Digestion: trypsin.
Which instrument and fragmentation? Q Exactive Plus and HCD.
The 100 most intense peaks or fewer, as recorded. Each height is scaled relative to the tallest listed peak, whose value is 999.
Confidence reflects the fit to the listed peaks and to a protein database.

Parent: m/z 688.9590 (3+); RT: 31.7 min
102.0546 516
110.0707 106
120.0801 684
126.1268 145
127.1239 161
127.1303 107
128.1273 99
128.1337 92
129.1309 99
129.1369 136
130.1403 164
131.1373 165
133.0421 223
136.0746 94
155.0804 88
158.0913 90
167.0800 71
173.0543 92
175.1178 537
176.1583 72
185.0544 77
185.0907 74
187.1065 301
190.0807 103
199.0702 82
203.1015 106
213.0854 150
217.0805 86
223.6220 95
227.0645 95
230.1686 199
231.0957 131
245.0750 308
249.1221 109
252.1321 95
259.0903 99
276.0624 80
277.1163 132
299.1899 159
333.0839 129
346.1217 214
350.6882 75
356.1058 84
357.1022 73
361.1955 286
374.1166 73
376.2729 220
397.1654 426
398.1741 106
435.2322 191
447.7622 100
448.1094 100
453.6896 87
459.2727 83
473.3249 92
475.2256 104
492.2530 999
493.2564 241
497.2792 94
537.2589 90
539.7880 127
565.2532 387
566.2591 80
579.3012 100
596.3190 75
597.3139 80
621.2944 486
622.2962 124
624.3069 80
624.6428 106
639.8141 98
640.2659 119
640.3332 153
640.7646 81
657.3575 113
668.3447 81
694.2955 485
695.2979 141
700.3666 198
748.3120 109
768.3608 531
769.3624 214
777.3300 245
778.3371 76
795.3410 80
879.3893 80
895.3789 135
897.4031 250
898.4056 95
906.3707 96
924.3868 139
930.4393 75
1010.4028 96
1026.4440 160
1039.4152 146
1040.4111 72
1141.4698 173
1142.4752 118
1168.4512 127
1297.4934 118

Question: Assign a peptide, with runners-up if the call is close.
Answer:
* (+229.16)-S(+79.97)PAETEDEEFEGPYR, probability 99%

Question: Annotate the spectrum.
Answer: immonium E 102.05, immonium F 120.08, reporter ion 126.13, reporter ion 127.12, reporter ion 127.13, reporter ion 128.13, reporter ion 128.13, reporter ion 129.13, reporter ion 129.14, reporter ion 130.14, reporter ion 131.14, immonium Y 136.07, GP internal 155.08, y1-NH3 158.09, y1 175.12, ET-CO internal 203.10, ET-H2O internal 213.09, ED-CO internal 217.08, ED-H2O internal 227.06, cleaved tag 230.17, ET internal 231.10, ED internal 245.08, EF-CO internal 249.12, EE internal 259.09, EF internal 277.12, TED internal 346.12, EDE-H2O internal 356.11, EDE internal 374.12, b1 397.17, y3 435.23, y4-NH3 475.23, y4 492.25, y4 M+1 493.26, a3 537.26, b3 565.25, b3 M+1 566.26, b4-H3PO4 596.32, y5 621.29, y5 M+1 622.30, b4 694.30, b4 M+1 695.30, y6 768.36, y6 M+1 769.36, b5-H2O 777.33, b5-H2O M+1 778.34, b5 795.34, y7-H2O 879.39, y7 897.40, y7 M+1 898.41, b6-H2O 906.37, b6 924.39, y8 1026.44, b7 1039.42, b7 M+1 1040.41, y9 1141.47, y9 M+1 1142.48, b8 1168.45, b9 1297.49

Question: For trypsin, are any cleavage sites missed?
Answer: There are none.

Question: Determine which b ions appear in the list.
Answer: b1, b3, b4, b5, b6, b7, b8 and b9.

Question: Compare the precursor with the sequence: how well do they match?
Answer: The calculated value is m/z 688.9594, and the resulting error is -0.6 ppm.